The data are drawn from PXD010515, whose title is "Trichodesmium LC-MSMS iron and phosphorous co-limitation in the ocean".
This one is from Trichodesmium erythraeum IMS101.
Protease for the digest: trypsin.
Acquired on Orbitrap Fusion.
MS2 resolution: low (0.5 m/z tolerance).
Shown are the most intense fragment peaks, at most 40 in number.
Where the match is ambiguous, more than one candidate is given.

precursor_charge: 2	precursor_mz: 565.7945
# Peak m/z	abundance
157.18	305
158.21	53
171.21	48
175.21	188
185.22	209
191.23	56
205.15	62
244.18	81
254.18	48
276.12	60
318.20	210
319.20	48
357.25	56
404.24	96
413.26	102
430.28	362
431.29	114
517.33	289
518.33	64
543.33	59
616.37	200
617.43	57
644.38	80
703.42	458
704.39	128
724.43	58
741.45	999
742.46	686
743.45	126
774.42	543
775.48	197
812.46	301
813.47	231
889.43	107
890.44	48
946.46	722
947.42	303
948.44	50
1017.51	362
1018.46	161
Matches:
#1 LAGDASVLNDR	0.99
Modified residues: none
Formula: C46H79N15O18
Monoisotopic mass: 1129.5728 Da
Precursor mass error: +1.5 ppm
Cleavages seen: 9 of 10
Specificity: one end was not made by the enzyme
Residues whose order the peaks leave open: N9-D10
Assigned peaks: 175.21 [y1 +R], 404.24 [y3 +ND], 517.33 [y4 +L], 616.37 [y5 +V], 703.42 [y6 +S], 774.42 [y7 +A], 889.43 [y8 +D], 946.46 [y9 +G], 1017.51 [y10 +A], 185.22 [b2 +LA], 357.25 [b4 +GD], 157.18 [a2], 518.33 [y4 iso1], 617.43 [y5 iso1], 704.39 [y6 iso1], 775.48 [y7 iso1], 890.44 [y8 iso1], 947.42 [y9 iso1], 1018.46 [y10 iso1]